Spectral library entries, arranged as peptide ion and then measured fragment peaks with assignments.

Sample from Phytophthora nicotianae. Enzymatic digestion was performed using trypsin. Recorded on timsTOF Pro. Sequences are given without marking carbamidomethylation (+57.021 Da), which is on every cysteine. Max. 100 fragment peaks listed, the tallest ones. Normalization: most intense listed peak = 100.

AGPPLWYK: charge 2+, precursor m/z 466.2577
308.199 1 internal PPL
310.178 2 y2
397.236 1
430.739 2 y7++
494.286 1
496.265 5
533.293 2
560.288 4 internal PLWY
609.347 4 y4
622.336 1 b6
629.346 3
637.338 2
657.333 4
658.364 2
660.428 1
675.360 2
689.363 1 y5-NH3
706.396 100 y5
746.412 1
783.402 1
795.470 2
803.449 73 y6
805.457 2
860.470 8 y7
Probability: 99%

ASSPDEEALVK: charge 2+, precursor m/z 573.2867
338.191 1
365.647 2
386.114 1
429.234 1
430.304 2 y4
441.223 2
450.229 1
453.180 2
469.558 1
476.741 1
477.705 4
482.737 1
486.251 1
491.100 1
491.232 1
494.757 1
500.738 2
542.217 1
547.256 2
550.768 3
558.234 1
559.347 3 y5
561.340 1
564.784 1 p-NH3++
595.048 1
612.283 1
627.297 2
629.213 2
629.312 1
640.224 1
648.328 2
653.287 1
655.295 5 internal PDEEAL
688.394 6 y6
714.342 2
724.316 1
727.303 2
730.360 2
743.364 1
754.353 4
785.352 1
803.415 19 y7
822.403 1
824.436 1
842.423 1
849.303 1
898.445 2
900.467 100 y8
906.460 1
928.493 2
931.162 1
931.479 3
969.494 29 y9-H2O
972.542 1
973.479 1
987.496 48 y9
1000.465 1
1056.516 1 y10-H2O
1074.532 1 y10
1084.525 5
1110.499 1
1145.607 14
1799.487 2
Probability: 99%

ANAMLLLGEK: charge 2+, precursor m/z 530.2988
100.212 3
214.158 1
257.123 14 b3
295.154 13
298.209 5
302.192 4
312.164 5
317.129 4 internal NAM
353.125 1
358.214 3 internal MLL
360.172 3
416.239 4
430.261 2
446.261 13 y4
450.255 5
466.329 7
471.317 5
473.251 3
486.262 5 y9-NH3++
494.774 7 y9++
511.953 4
512.785 4
514.337 3
521.789 2 p-NH3++
524.192 2
526.278 6
533.305 4
550.294 2
553.252 1
554.195 1
558.299 4
559.355 50 y5
562.303 2
569.325 6
571.321 4
591.331 3
597.309 2 b6-NH3
618.347 6
624.311 1
626.777 4
629.371 6
637.396 5
639.382 3
666.351 3
670.326 4
672.429 97 y6
677.290 2
678.280 4
679.378 3
680.160 1
682.359 4
687.363 3
715.282 4
721.278 1
749.361 4
758.433 2
762.440 2
764.394 23
766.427 1 b8-H2O
774.380 2
785.462 3 y7-H2O
794.415 2
803.473 65 y7
810.447 3
817.438 4
818.358 2
825.388 5
830.481 2
850.431 8
874.508 100 y8
884.490 7
887.191 4
899.466 5
906.511 3
943.532 3
948.463 4
961.520 3
987.551 8
1033.578 3
Probability: 99%

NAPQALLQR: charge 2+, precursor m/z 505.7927
283.144 1 b3
312.193 1
416.265 4 y3
438.271 1
440.263 2 y8-NH3++
473.275 11
523.325 2 internal PQALL
529.351 6 y4
539.324 1
572.348 3
600.387 31 y5
629.366 10
700.400 22
711.411 8
728.446 24 y6
736.360 1
808.481 11 y7-NH3
813.487 12
825.500 100 y7
841.338 1
896.610 3
906.524 8
910.522 10
993.570 2
1011.584 17
1079.656 2
Probability: 99%